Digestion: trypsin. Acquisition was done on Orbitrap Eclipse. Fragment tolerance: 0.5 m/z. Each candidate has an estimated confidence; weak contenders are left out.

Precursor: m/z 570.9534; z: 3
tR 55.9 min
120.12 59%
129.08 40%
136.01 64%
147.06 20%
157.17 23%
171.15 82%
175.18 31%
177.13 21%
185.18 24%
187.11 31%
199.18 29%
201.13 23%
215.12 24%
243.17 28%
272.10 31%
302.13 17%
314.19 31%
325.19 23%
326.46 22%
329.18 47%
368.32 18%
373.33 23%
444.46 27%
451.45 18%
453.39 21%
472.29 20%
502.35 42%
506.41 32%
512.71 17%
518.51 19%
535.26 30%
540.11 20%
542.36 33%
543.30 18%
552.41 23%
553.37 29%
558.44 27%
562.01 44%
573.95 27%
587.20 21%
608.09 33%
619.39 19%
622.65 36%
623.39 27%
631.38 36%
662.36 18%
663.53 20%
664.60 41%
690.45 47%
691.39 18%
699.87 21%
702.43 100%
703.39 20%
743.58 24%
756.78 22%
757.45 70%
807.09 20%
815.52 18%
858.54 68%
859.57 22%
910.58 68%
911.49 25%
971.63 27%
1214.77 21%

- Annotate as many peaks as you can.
  120.12  imm. F
136.01  imm. Y
157.17  y(1)-H2O+
175.18  y(1)+
272.10  y(2)+
373.33  y(3)+
502.35  y(4)+
506.41  b(4)+
542.36  y(14)+++
619.39  b(5)+
631.38  y(5)+
690.45  b(6)+
691.39  b(6)+ 13C
702.43  y(6)+
703.39  y(6)+ 13C
858.54  y(8)+
859.57  y(8)+ 13C
910.58  b(8)+
911.49  b(8)+ 13C

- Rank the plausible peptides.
  1. SRFDIAYGVAEETPR - 0.99

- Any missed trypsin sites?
  Missed sites: 1, after R2.

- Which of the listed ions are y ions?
  y1, y2, y3, y4, y5, y6, y8 and y14.

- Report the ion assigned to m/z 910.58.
  The peak at m/z 910.58 is the ion b(8)+, which here means the first 8 residues (SRFDIAYG), charge 1+.

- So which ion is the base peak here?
  The peak at m/z 702.43 belongs to y(6)+, i.e. the last 6 residues (AEETPR), charge 1+.